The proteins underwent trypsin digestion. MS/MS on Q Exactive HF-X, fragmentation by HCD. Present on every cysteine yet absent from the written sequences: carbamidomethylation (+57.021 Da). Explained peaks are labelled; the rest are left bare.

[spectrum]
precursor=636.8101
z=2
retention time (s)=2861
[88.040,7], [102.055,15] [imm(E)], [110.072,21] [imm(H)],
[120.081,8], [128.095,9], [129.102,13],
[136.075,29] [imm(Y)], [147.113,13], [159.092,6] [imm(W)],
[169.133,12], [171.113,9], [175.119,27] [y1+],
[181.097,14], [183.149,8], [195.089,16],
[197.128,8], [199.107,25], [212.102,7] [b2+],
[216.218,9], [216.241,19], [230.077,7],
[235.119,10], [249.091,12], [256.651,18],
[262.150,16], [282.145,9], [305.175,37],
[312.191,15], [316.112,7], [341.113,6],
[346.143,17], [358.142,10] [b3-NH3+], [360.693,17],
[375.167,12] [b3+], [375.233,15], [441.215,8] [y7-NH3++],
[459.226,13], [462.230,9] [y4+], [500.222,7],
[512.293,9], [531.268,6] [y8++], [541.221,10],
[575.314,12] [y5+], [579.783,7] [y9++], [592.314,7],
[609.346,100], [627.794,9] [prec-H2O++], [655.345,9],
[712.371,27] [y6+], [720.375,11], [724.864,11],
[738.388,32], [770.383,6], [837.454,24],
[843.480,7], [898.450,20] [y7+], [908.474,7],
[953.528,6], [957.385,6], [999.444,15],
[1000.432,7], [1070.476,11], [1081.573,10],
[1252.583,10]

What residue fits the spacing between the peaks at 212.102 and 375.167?
The observed gap, 163.065, agrees with the residue mass of tyrosine (Y), 163.063.

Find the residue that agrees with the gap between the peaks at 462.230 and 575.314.
Delta = 113.084; match: leucine or isoleucine (L/I) (residue mass 113.084).

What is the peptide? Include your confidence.
NPYWHLTGER
Estimated probability: 0.99

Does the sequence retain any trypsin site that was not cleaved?
No.